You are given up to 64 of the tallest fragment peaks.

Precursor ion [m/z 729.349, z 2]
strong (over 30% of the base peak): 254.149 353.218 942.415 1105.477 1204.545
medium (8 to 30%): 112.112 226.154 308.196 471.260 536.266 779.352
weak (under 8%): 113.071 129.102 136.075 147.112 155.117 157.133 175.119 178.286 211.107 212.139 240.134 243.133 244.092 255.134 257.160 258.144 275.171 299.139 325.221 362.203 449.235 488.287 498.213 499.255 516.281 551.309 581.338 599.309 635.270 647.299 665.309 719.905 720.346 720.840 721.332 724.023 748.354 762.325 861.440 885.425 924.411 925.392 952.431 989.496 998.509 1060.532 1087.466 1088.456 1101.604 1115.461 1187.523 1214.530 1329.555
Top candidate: (+26.02)-INVYYNESSSQK (fair)
Ion assignments: y1 +K (147.112), y2 +Q (275.171), y3 +S (362.203), y4 +S (449.235), y5 +S (536.266), y6 +E (665.309), y7 +N (779.352), y8 +Y (942.415), y9 +Y (1105.477), y10 +V (1204.545), b2 +(+26.02)-IN (254.149), b3 +V (353.218), b4 +Y (516.281), y1-H2O (129.102), y2-H2O (257.160), y2-NH3 (258.144), y6-H2O (647.299), y7-NH3 (762.325), y8-H2O (924.411), y8-NH3 (925.392), y9-H2O (1087.466), y9-NH3 (1088.456), y10-NH3 (1187.523), b4-NH3 (499.255), a1 (112.112), a2 (226.154), a3 (325.221), a4 (488.287), parent-H2O++ (720.346), parent-NH3++ (720.840), internal NE (244.092), imm. Y (136.075)

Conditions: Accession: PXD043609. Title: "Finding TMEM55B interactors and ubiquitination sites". The sample derives from Homo sapiens. The sample: strain: U2OS; material: cells; genotype: overexpression of TMEM55B-GFP; extract: GFP immunoprecipitation, gel bands. The protease used was trypsin. Fragment spectra were generated by HCD and measured on Orbitrap Fusion Lumos.